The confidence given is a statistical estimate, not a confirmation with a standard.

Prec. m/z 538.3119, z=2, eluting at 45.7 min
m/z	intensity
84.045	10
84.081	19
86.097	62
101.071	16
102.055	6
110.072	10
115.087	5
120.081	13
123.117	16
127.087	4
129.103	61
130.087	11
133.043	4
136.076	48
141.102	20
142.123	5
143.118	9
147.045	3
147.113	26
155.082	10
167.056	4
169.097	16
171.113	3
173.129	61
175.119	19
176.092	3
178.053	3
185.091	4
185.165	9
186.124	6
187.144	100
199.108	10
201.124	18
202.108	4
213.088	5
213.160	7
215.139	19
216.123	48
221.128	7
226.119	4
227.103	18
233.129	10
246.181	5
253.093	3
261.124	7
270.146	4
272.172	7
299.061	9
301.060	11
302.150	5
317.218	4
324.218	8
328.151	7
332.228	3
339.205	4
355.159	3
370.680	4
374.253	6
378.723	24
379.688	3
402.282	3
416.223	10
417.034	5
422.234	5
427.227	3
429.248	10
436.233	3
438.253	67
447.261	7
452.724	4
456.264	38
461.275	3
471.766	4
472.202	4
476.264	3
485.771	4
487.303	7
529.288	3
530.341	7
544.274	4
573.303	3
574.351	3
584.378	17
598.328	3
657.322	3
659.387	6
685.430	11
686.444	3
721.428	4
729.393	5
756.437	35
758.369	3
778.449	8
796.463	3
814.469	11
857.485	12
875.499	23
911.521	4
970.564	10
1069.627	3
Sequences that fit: {"TVPGFIEGKK": 0.99}
Modified residues: none
Chemical formula: C50H82N12O14
Calculated mass: 1074.6073 Da
Mass error: +1.8 ppm
Share of listed intensity explained: 35%
Bonds covered: 7 of 9
From protein: Extrinsic protein in photosystem II (Esi_0099_0089, D8LUC2)
Residues: 131-140
Species: Ectocarpus siliculosus
Measured neutral mass: 1074.609 Da
Termini: one end was not made by the enzyme
Residues whose order the peaks leave open: T1-V2, G8-K9
Assigned peaks: imm. E-H2O at 84.045, imm. K-NH3 at 84.081, imm. L/I at 86.097, imm. E at 102.055, imm. F at 120.081, y1-H2O at 129.103, y1-NH3 at 130.087, y1 at 147.113, a2 at 173.129, b2 at 201.124, PGF internal at 302.150, y3 at 332.228, y8-H2O++ at 429.248, y8++ at 438.253, y4 at 461.275, PGFIE internal at 544.274, y5 at 574.351, y6 at 721.428, y7 at 778.449, y8-H2O at 857.485, y8 at 875.499

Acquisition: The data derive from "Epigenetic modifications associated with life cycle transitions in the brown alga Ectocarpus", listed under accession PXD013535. The sample material stems from Ectocarpus siliculosus. The digest was prepared with trypsin. Peptides were fragmented with HCD and the spectra were recorded on Q Exactive HF-X.